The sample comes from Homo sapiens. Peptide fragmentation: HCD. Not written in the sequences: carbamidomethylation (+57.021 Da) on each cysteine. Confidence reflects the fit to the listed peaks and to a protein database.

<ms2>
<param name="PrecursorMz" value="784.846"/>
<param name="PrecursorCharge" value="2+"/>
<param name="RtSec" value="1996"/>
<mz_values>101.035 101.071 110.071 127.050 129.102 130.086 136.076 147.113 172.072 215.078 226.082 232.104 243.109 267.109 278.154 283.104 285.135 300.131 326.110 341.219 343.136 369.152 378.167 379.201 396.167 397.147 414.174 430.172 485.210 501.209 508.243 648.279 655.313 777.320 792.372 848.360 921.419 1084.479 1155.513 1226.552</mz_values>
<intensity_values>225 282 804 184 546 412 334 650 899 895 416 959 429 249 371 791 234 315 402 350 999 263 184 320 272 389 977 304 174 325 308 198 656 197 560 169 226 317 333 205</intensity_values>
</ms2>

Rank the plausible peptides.
[+43.0058]-GNQAAYEHFETMK
Reliability: 99%

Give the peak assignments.
b3 (343.136), b4 (414.174), b2 (215.078), imm H (110.071), y5 (655.313), y1 (147.113), y6 (792.372), y1-H2O (129.102), NQ internal (243.109), y1-NH3 (130.086), b3-NH3 (326.110), b4-NH3 (397.147), y2 (278.154), imm Y (136.076), y9 (1155.513), AYEH internal (501.209), y3 (379.201), y8 (1084.479), y4 (508.243), YEH internal (430.172), imm Q (101.071), b4-H2O (396.167), EH internal (267.109), HF internal (285.135), y7 (921.419), b1 (101.035), y10 (1226.552), b6 (648.279), b7 (777.320), FET internal (378.167), b5 (485.210)

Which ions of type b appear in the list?
b1, b2, b3, b4, b5, b6 and b7.

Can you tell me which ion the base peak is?
Identity of m/z 343.136: b3 - the first 3 residues (GNQ), charge 1+.